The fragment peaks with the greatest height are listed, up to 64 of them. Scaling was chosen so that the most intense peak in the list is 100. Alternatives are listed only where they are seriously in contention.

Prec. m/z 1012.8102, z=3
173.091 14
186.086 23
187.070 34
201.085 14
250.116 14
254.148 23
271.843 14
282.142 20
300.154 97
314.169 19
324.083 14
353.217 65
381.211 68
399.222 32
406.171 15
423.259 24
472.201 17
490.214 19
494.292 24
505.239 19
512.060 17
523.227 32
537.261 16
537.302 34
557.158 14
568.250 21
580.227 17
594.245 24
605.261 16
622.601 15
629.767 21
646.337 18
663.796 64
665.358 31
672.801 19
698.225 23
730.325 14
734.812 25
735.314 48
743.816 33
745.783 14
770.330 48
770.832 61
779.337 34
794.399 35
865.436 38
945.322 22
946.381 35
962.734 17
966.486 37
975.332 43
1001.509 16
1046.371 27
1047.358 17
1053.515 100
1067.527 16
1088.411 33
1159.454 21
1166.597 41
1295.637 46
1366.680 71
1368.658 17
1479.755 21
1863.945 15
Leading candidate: EGLVLTNHHC[Trioxidation]GYNAIAELSTAEQNYLK, 0.85
Calculated mass: 3035.4295 Da
Mass error: -6.8 ppm
Intensity explained: 58%
Cleavages seen: 17 of 26
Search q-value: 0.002
Measured neutral mass: 3035.409 Da
Marked peaks:
1053.515  y9
300.154  b3
1366.680  y12
381.211  b4-18
770.832  b14-18^2+i
770.330  b14-18^2
1295.637  y11
1166.597  y10
865.436  y7
966.486  y8
794.399  y6
187.070  b2
779.337  b14^2
537.302  y4
743.816  b13^2
399.222  b4
665.358  y5
734.812  b13-18^2
423.259  y3
494.292  b5-18
186.086  int(NA)
1479.755  y13
282.142  b3-18
314.169  int(IAE)
490.214  int(TNHH)
1001.509  b9
605.261  b11^2
406.171  int(QNY)
201.085  int(AE)
173.091  int(TA)

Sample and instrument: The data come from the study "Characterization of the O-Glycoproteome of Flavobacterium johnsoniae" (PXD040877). The sample was prepared from Flavobacterium johnsoniae UW101. The sample: strain: UW101; material: soluble fraction; extract: SDS-PAGE gel bands, trypsin digest. The peptides come from proteins digested with trypsin. The instrument was Orbitrap Fusion Lumos.